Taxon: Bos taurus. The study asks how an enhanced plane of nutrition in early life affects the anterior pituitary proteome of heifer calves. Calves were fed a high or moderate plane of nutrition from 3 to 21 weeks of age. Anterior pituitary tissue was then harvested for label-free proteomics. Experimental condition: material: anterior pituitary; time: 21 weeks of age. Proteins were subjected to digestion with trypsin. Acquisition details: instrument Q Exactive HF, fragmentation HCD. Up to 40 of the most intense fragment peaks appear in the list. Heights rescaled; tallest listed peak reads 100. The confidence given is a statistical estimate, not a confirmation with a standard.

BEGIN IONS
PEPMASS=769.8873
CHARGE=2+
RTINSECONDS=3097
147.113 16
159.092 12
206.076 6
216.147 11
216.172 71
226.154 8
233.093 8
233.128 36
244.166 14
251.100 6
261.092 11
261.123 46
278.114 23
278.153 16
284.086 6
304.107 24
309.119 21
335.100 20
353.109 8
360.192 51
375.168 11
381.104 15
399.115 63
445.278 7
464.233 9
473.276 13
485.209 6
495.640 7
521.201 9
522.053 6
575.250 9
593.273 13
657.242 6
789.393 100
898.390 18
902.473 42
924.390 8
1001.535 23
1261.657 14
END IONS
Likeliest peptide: YNPYVLPVQC[Carbamidomethyl]TGK, very high
Formula: C70H107N17O20S
Calculated monoisotopic mass: 1537.7599 Da
Share of listed intensity explained: 42%
Bonds covered: 7 of 12
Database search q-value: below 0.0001
Protein: Sodium/potassium-transporting ATPase subunit beta (ATP1B1, G3MWR4)
Observed mass: 1537.760 Da
Order taken from the database: Y1-N2, P7-V8, Q9-G12
Fragment assignments:
y1: 147.113
y5: 593.273
y7: 789.393
y8: 902.473
y9: 1001.535
y11: 1261.657
b2: 278.114
b3: 375.168
y5-H2O: 575.250
b2-NH3: 261.092
b4-NH3: 521.201
int. PYV: 360.192
int. PYVL: 473.276